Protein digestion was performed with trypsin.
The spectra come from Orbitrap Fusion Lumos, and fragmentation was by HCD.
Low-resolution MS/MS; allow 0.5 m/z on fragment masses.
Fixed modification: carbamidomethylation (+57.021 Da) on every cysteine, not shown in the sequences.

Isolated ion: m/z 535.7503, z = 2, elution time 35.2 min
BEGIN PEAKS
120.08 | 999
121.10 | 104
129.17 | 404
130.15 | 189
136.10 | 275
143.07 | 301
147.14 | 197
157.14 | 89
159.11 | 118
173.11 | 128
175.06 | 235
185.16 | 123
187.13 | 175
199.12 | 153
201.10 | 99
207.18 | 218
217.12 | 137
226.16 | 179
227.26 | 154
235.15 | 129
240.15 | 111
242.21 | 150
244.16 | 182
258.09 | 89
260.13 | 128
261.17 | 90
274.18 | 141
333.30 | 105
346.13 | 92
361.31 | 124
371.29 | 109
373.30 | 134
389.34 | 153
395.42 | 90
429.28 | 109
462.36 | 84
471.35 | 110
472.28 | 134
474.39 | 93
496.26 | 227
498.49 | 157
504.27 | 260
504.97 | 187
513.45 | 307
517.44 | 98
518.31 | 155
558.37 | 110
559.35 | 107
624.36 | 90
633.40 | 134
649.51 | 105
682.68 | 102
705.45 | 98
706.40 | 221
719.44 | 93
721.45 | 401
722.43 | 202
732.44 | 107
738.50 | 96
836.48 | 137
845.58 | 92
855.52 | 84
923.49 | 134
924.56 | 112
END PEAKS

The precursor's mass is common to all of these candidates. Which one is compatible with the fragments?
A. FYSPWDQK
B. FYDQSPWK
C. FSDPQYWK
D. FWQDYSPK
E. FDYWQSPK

Final answer: C, FSDPQYWK.

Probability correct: 99%
Peak labels: 147.14 is y1, 333.30 is y2, 496.26 is y3, 624.36 is y4, 721.45 is y5, 361.31 is y5++, 836.48 is y6, 923.49 is y7, 462.36 is y7++, 235.15 is b2, 738.50 is b6, 129.17 is y1-H2O, 217.12 is b2-H2O, 429.28 is b4-H2O, 207.18 is a2, 136.10 is Y immonium, 159.11 is W immonium, 722.43 is y5 13C